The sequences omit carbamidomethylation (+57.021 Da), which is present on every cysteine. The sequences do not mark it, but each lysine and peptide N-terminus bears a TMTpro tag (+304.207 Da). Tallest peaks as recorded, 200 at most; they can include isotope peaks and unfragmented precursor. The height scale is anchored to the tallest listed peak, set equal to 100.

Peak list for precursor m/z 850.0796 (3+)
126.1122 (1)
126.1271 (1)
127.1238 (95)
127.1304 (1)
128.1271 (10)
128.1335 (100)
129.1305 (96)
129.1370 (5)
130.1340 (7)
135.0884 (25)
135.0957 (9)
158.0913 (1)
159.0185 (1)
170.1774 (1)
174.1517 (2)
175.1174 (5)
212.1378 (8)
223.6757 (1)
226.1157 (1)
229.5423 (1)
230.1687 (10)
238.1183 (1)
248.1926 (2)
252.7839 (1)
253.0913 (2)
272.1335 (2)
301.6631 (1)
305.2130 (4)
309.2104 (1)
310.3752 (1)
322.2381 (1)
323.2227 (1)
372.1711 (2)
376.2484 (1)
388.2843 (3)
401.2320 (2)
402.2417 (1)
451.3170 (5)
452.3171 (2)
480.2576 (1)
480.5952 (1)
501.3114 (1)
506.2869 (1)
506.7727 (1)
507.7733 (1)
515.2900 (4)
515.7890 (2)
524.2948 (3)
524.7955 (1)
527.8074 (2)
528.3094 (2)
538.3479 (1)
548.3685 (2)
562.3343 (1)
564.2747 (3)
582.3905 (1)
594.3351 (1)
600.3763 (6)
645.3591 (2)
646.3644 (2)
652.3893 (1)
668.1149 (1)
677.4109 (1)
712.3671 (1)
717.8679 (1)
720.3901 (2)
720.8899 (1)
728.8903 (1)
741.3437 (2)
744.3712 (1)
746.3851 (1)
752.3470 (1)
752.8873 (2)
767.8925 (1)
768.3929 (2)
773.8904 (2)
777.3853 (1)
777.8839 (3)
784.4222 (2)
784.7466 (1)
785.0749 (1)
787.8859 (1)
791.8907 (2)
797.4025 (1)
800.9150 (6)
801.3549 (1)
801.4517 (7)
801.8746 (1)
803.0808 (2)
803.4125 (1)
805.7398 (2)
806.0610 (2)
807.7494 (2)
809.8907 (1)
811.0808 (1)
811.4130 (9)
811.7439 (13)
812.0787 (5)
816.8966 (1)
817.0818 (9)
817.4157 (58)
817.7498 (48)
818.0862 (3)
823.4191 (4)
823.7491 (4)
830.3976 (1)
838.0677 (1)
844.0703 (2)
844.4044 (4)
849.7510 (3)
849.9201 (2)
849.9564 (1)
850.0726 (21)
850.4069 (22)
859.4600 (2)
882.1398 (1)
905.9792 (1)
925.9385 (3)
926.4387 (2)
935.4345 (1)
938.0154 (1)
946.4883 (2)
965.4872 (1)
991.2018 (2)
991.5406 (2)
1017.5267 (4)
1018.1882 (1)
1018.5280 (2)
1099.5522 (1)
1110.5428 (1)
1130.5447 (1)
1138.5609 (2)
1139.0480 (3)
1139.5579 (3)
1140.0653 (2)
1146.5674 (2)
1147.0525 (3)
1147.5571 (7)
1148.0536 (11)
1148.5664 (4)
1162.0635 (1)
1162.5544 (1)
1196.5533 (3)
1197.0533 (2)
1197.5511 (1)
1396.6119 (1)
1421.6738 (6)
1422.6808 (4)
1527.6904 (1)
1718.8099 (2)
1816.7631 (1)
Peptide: RRDS(ph)LDSSTEASGSDVVLGGR
Match probability: 99%
Formula: C93[13C]7H172N31[15N]2O42P
Theoretical neutral mass: 2547.2251 Da
Precursor mass error: -3.2 ppm
Share of listed intensity explained: 68%
Bond coverage: 12 of 20
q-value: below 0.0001
Taxon: Homo sapiens
Order not shown by the fragments: R1-R2, S4-D6, S7-T9, G13-D15
Peak identities: 175.1174 y1 | 402.2417 y4 | 501.3114 y5 | 600.3763 y6 | 859.4600 y9 | 946.4883 y10 | 1017.5267 y11 | 1146.5674 y12 | 1421.6738 y15 | 1816.7631 y18 | 309.2104 b2^2 | 564.2747 b6^2 | 801.8746 b11^2 | 1130.5447 b18^2 | 158.0913 y1-NH3 | 272.1335 y3-NH3 | 784.4222 y8-H2O | 816.8966 y17-NH3^2 | 1718.8099 y18-H3PO4 | 801.4517 b4-H3PO4 | 401.2320 b4-H3PO4^2 | 515.2900 b6-H3PO4^2 | 1196.5533 b7-H2O | 752.8873 b11-H3PO4^2 | 925.9385 b15-H3PO4^2 | 1138.5609 b20-H3PO4^2 | 817.4157 precursor-H3PO4^3 | 844.0703 precursor-H2O^3 | 850.0726 precursor^3 | 305.2130 cleaved tag | 126.1271 reporter | 127.1238 reporter | 127.1304 reporter | 128.1271 reporter | 128.1335 reporter | 129.1305 reporter | 129.1370 reporter | 130.1340 reporter | 515.7890 b6-H3PO4^2 isotope | 817.7498 precursor-H3PO4^3 isotope | 818.0862 precursor-H3PO4^3 2nd isotope | 844.4044 precursor-H2O^3 isotope | 850.4069 precursor^3 isotope | 926.4387 b15-H3PO4^2 isotope | 1018.5280 y11 isotope | 1197.5511 b7-H2O isotope | 1422.6808 y15 isotope

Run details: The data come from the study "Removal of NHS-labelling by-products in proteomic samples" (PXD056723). The study's record names Homo sapiens and Bos taurus. Protein cleavage by trypsin. Acquisition: HCD on Orbitrap Ascend.